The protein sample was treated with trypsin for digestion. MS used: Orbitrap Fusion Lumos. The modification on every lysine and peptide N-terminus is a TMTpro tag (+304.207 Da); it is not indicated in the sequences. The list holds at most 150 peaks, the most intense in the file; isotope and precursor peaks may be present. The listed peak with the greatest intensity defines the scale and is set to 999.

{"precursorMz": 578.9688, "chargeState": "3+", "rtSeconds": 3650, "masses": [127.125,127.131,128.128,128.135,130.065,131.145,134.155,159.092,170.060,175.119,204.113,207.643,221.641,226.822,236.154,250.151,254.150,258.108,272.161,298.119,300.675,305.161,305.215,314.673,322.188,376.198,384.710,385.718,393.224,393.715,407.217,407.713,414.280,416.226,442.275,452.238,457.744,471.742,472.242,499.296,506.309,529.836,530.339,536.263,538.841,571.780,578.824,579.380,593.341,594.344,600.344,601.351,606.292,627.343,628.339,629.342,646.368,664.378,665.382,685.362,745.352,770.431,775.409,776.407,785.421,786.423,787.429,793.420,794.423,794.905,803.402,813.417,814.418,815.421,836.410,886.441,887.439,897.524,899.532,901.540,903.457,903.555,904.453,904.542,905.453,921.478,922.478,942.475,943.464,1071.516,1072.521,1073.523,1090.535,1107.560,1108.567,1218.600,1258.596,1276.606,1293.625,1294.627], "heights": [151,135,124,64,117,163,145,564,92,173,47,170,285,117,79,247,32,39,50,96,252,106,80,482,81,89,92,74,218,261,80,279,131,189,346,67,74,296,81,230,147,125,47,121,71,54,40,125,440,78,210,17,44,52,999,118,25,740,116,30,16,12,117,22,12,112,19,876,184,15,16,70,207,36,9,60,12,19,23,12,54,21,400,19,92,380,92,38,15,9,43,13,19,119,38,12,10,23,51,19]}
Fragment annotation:
y1 175.119
y2 322.188
y3 393.224
y4 506.309
y5 593.341
y6 664.378
y7 793.420
y8 921.478
y9 1107.560
y11 1293.625
b1 442.275
b1²⁺ 221.641
b2 499.296
b2²⁺ 250.151
b3 628.339
b3²⁺ 314.673
b4 814.418
b4²⁺ 407.713
b5 942.475
b5²⁺ 471.742
b6 1071.516
b6²⁺ 536.263
b7²⁺ 571.780
y2-NH3 305.161
y3-NH3 376.198
y6-H2O 646.368
y7-H2O 775.409
y8-NH3 904.453
y8-H2O²⁺ 452.238
y9-NH3 1090.535
y10-H2O 1218.600
y11-NH3 1276.606
b8-H2O²⁺ 606.292
a1 414.280
a3 600.344
a4 786.423
int(ASL-H2O) 254.150
int(QE) 258.108
int(ASL) 272.161
imm W 159.092
whole tag 305.215
reporter 127.125
reporter 127.131
reporter 128.128
reporter 128.135
reporter 131.145
reporter 134.155
b5²⁺+i 472.242
y5+i 594.344
a3+i 601.351
b3+i 629.342
y6+i 665.382
y7-H2O+i 776.407
a4+i 787.429
y7+i 794.423
b4+i 815.421
y8-NH3+i 905.453
y8+i 922.478
y9+i 1108.567
y11+i 1294.627
Top hit: HGEWQEASLAFR (near certain)
PTMs: only the fixed ones
Precursor mass error: +2.1 ppm
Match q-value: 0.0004
Measured neutral mass: 1733.885 Da
Residues whose order the peaks leave open: none